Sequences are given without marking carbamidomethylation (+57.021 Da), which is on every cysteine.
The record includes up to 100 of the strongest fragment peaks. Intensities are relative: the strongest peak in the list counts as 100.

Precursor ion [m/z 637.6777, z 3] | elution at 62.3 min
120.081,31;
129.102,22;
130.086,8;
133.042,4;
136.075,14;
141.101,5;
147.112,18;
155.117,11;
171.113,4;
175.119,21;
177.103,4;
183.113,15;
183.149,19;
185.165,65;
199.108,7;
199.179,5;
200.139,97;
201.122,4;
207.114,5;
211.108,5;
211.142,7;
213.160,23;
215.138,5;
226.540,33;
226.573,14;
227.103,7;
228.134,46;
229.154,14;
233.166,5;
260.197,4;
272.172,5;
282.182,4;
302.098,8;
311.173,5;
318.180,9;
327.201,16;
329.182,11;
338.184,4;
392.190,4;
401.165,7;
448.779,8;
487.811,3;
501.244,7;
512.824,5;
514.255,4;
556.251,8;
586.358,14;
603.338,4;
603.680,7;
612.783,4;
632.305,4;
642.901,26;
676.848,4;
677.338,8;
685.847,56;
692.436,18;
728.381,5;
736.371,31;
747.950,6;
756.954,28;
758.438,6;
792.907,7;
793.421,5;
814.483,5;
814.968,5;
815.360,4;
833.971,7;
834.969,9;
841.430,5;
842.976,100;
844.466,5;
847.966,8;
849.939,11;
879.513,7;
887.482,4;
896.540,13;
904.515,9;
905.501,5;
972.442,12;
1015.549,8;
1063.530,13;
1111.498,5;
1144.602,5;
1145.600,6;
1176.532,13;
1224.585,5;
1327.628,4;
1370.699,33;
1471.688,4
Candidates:
#1 VINLTPEEEEGVRNALK (very strong, 99%)
Modifications: none | Chemical formula: C82H139N23O29 | Mass error: +0.2 ppm | Intensity explained: 29% | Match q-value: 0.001 | Source protein: L-lysine 2,3-aminomutase (ablA, A0ABX5QU99) | Taxon: Fervidobacterium changbaicum | Specificity: one end was not made by the enzyme | Order not shown by the fragments: V1-I2, P6-E7, E9-A15
Peak assignments: 185.165 is a2, 685.847 is y12 2+, 1370.699 is y12, 736.371 is y13 2+, 213.160 is b2, 129.102 is y1-H2O, 147.112 is y1, 327.201 is b3, 329.182 is int. NLT, 849.939 is y15 2+, 1015.549 is y9, 677.338 is y12-NH3 2+, 130.086 is y1-NH3, 792.907 is y14 2+, 1145.600 is y10 isotope, 311.173 is int. NLT-H2O, 1144.602 is y10, 841.430 is y15-NH3 2+, 676.848 is y12-H2O 2+, 260.197 is y2

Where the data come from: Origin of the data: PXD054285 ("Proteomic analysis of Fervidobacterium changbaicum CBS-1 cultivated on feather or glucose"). The biological material was derived from Fervidobacterium changbaicum. Sample details: strain: CBS-1; genome: CP026721. enzyme=trypsin. The measurements were made on Orbitrap Exploris 480.